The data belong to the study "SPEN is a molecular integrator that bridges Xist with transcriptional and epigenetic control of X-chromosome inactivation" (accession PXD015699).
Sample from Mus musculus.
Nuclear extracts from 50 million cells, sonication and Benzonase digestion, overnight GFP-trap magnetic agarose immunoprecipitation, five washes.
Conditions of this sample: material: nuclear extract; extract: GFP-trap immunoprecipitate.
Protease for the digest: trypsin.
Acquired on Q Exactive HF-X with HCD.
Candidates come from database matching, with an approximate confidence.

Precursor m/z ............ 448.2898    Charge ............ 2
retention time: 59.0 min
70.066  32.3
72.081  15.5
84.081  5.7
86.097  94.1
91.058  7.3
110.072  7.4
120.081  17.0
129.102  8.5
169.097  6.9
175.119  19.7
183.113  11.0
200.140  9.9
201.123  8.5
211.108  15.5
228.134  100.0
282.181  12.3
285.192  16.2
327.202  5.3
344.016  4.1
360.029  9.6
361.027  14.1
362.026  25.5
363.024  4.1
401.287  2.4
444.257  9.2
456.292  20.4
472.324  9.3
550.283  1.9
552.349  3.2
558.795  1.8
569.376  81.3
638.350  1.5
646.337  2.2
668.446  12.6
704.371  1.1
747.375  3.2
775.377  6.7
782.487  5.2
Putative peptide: LNVPAILR - very high
Elemental formula: C41H74N12O10 | Precursor mass error: -0.0 ppm | Intensity explained: 72% | Cleavages seen: 6 of 7 | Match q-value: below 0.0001 | Source protein: PHD finger protein 14 (Phf14, Q9D4H9)
Fragment assignments:
m/z 175.119: y1
m/z 401.287: y3
m/z 472.324: y4
m/z 569.376: y5
m/z 285.192: y5 2+
m/z 668.446: y6
m/z 782.487: y7
m/z 228.134: b2
m/z 327.202: b3
m/z 552.349: y5-NH3
m/z 211.108: b2-NH3
m/z 200.140: a2
m/z 169.097: int. PA
m/z 282.181: int. PAI
m/z 70.066: immonium P
m/z 72.081: immonium V
m/z 86.097: immonium L/I